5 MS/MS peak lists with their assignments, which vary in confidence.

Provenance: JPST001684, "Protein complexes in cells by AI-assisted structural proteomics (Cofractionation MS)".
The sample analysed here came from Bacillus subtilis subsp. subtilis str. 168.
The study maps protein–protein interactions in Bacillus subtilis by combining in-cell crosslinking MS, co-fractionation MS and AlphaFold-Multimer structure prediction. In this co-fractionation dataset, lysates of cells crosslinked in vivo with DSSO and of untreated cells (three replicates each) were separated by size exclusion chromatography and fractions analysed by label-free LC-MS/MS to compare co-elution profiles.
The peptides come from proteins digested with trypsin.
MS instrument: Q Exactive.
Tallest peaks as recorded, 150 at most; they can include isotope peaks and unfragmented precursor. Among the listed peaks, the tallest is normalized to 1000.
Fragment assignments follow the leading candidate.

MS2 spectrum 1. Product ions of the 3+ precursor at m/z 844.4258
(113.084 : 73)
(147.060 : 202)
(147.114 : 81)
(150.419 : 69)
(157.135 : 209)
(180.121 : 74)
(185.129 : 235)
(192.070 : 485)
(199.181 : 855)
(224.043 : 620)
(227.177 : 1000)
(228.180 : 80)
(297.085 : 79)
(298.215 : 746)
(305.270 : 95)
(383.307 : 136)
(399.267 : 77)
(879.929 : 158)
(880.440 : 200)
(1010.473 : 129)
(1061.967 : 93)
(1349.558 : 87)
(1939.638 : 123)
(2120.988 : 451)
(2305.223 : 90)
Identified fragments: 147.114 (y(1)+), 1010.473 (y(18)++), 2120.988 (y(19)+), 227.177 (b(2)+), 298.215 (b(3)+), 199.181 (a(2)+), 157.135 (int(LA-CO)), 185.129 (int(LA)), 228.180 (b(2)+ isotope)
Peptide: LLAITSC[+71.0371]PN[+0.9840]GIAHTYMAAENLQK 55% or LLAITSC[+71.0371]PNGIAHTYMAAEN[+0.9840]LQK 10%

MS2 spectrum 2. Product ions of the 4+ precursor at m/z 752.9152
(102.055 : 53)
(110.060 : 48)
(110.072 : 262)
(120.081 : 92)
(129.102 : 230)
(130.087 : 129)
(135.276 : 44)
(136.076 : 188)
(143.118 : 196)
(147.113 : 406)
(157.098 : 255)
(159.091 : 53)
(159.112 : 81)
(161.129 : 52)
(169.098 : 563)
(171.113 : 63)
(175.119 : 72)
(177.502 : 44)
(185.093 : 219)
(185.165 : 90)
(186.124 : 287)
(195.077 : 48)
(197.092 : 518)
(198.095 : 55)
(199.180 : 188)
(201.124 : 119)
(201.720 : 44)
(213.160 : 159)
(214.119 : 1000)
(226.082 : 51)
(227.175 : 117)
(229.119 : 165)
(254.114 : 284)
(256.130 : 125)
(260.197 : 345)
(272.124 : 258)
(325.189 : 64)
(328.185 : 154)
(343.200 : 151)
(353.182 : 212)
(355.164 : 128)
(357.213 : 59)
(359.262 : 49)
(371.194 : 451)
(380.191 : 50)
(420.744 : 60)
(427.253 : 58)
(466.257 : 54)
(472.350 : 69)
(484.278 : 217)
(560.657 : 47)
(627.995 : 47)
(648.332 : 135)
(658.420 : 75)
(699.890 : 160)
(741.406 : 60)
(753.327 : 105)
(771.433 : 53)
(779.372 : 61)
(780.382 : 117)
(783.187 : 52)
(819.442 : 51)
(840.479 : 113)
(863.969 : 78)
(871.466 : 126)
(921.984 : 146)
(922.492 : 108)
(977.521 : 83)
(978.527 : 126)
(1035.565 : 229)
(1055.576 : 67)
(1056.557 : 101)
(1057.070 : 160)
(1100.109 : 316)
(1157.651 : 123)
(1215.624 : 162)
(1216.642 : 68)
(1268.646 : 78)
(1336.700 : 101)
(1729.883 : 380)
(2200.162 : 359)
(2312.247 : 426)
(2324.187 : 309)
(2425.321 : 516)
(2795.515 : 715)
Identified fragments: 147.113 (y(1)+), 260.197 (y(2)+), 359.262 (y(3)+), 472.350 (y(4)+), 658.420 (y(6)+), 1215.624 (y(11)+), 1729.883 (y(15)+), 921.984 (y(16)++), 978.527 (y(17)++), 1056.557 (y(19)++), 1100.109 (y(20)++), 2312.247 (y(21)+), 771.433 (y(21)+++), 2425.321 (y(22)+), 2795.515 (y(26)+), 214.119 (b(2)+), 129.102 (y(1)-H2O+), 130.087 (y(1)-NH3+), 840.479 (y(8)-H2O+), 420.744 (y(8)-H2O++), 197.092 (b(2)-NH3+), 380.191 (b(4)-H2O+), 1035.565 (b(11)-H2O+), 186.124 (a(2)+), 143.118 (int(LG-CO)), 157.098 (int(GV)), 171.113 (int(LG)), 185.093 (int(PS)), 185.165 (int(VI-CO)), 199.180 (int(IL-CO)), 201.124 (int(LS)), 213.160 (int(VI)), 227.175 (int(IL)), 229.119 (int(DL)), 254.114 (int(PSS-H2O)), 272.124 (int(PSS)), 328.185 (int(DLV)), 357.213 (int(LSGV)), 371.194 (int(PSSV)), 484.278 (int(PSSVI)), 102.055 (imm(E)), 110.072 (imm(H)), 159.091 (imm(W)), 198.095 (b(2)-NH3+ isotope), 922.492 (y(16)++ isotope)
Peptide: VNPSSVILSGVLLLEHLGWNEAADLVIK with a sodium ion in place of a proton (+21.982 Da); the site is not settled 90%

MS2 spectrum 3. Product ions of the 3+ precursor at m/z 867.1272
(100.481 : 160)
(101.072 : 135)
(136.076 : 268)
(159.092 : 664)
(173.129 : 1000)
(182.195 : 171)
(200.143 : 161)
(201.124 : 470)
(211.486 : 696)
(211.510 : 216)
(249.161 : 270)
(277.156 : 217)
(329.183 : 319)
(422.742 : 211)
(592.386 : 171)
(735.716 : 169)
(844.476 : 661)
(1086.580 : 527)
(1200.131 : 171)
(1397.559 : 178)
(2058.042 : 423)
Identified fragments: 844.476 (y(7)+), 422.742 (y(7)++), 1086.580 (y(18)++), 1200.131 (y(20)++), 201.124 (b(2)+), 329.183 (b(3)+), 173.129 (a(2)+), 101.072 (imm(Q)), 159.092 (imm(W))
Peptide: TVQVLLIREEN[+0.9840]GSEWPWSVLSR 60%

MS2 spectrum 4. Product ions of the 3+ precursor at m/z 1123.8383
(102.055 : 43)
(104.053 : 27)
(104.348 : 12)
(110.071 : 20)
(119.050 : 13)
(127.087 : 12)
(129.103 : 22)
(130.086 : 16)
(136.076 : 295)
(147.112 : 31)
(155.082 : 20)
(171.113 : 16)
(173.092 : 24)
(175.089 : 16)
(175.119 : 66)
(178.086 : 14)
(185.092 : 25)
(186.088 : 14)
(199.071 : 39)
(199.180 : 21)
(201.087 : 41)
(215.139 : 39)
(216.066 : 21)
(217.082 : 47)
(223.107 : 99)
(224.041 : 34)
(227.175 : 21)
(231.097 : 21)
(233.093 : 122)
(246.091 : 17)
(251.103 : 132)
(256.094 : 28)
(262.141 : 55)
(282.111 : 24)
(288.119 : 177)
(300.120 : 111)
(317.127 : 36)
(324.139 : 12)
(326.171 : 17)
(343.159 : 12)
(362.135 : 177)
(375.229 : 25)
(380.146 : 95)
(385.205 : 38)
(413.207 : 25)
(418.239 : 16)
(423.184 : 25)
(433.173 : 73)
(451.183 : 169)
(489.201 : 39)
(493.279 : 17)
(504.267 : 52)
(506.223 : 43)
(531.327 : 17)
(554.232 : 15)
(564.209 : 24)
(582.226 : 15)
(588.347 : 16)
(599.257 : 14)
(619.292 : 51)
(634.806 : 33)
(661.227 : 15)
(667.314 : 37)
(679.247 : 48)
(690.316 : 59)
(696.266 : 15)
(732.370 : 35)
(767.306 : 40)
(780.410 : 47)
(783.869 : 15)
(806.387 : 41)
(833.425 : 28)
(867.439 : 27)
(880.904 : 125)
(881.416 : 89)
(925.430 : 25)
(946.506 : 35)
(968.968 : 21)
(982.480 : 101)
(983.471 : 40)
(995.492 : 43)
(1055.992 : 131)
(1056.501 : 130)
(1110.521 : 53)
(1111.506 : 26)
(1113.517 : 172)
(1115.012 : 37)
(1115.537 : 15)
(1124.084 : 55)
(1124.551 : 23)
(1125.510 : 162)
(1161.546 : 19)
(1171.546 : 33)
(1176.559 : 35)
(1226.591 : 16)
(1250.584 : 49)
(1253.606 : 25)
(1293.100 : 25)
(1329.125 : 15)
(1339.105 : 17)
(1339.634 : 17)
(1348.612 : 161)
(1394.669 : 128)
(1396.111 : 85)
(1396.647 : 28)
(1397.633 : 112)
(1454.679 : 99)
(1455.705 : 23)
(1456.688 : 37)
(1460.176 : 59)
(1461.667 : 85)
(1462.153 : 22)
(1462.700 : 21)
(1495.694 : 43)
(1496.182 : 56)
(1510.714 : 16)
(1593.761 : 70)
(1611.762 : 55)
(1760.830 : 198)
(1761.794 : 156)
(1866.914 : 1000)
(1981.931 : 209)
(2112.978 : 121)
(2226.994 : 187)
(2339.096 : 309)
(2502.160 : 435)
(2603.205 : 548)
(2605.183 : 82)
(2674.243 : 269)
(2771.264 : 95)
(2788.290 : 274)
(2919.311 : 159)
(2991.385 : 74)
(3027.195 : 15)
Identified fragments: 175.119 (y(1)+), 418.239 (y(4)+), 531.327 (y(5)+), 588.347 (y(6)+), 982.480 (y(9)+), 1113.517 (y(10)+), 1226.591 (y(11)+), 1866.914 (y(17)+), 1981.931 (y(18)+), 1055.992 (y(19)++), 2339.096 (y(21)+), 2502.160 (y(22)+), 2603.205 (y(23)+), 2674.243 (y(24)+), 2788.290 (y(25)+), 2919.311 (y(26)+), 1460.176 (y(26)++), 1495.694 (y(27)++), 251.103 (b(2)+), 380.146 (b(3)+), 451.183 (b(4)+), 582.226 (b(5)+), 696.266 (b(6)+), 767.306 (b(7)+), 1339.634 (y(12)-H2O+), 1161.546 (y(21)-NH3++), 1293.100 (y(23)-H2O++), 1329.125 (y(24)-NH3++), 2771.264 (y(25)-NH3+), 233.093 (b(2)-H2O+), 362.135 (b(3)-H2O+), 433.173 (b(4)-H2O+), 564.209 (b(5)-H2O+), 679.247 (b(6)-NH3+), 223.107 (a(2)+), 554.232 (a(5)+), 155.082 (int(AT-H2O)), 171.113 (int(GI)), 173.092 (int(AT)), 186.088 (int(NA)), 199.071 (int(SE-H2O)), 201.087 (int(EA)), 217.082 (int(SE)), 246.091 (int(MN)), 288.119 (int(SEA)), 317.127 (int(AMN)), 102.055 (imm(E)), 104.053 (imm(M)), 136.076 (imm(Y)), 1056.501 (y(19)++ isotope)
Peptide: YSEAMNATYLDEN[+0.9840]GRAQPMLMGC[+71.0371]YGIGVSR 80%

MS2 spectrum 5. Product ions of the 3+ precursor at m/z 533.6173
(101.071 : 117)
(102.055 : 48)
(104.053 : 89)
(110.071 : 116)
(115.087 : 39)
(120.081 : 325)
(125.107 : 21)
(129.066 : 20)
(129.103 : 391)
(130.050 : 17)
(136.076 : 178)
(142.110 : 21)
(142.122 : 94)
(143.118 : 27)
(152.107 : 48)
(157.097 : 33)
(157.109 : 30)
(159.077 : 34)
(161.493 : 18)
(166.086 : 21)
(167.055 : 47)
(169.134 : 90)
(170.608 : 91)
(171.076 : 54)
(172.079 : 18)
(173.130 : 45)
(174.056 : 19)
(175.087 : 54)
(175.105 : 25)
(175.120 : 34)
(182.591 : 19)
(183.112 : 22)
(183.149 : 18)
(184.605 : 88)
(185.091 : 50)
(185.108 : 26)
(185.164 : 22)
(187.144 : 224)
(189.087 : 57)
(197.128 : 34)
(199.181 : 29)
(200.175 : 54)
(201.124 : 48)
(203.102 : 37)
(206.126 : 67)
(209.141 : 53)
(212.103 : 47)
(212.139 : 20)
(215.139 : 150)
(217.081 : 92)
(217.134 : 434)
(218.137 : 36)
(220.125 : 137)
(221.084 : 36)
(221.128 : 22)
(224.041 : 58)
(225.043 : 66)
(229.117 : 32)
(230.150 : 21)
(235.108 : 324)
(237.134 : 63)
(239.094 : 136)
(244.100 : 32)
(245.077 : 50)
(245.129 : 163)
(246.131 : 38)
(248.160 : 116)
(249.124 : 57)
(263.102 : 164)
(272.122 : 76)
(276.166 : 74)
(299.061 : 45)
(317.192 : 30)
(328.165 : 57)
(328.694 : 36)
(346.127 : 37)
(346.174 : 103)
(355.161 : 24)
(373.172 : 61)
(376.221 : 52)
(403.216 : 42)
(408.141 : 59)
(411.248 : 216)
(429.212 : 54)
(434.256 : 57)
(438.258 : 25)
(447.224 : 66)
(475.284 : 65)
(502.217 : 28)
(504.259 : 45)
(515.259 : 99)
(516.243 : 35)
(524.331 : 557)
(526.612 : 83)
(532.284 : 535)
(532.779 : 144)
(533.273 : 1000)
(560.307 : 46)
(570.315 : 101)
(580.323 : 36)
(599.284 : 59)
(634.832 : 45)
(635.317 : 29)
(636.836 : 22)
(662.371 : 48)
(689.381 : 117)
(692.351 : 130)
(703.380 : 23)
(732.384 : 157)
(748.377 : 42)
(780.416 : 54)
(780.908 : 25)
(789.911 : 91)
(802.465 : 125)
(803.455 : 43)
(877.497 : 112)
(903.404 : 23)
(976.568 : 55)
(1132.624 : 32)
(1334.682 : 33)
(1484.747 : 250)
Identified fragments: 248.160 (y(2)+), 434.256 (y(4)+), 662.371 (y(6)+), 877.497 (y(8)+), 976.568 (y(9)+), 570.315 (y(10)++), 634.832 (y(11)++), 692.351 (y(12)++), 1484.747 (y(13)+), 215.139 (b(2)+), 129.103 (y(1)-H2O+), 230.150 (y(2)-H2O+), 197.128 (b(2)-H2O+), 187.144 (a(2)+), 102.055 (imm(E)), 136.076 (imm(Y))
Peptide: LTDEYVSKIDSVTK with an M+1 precursor 99%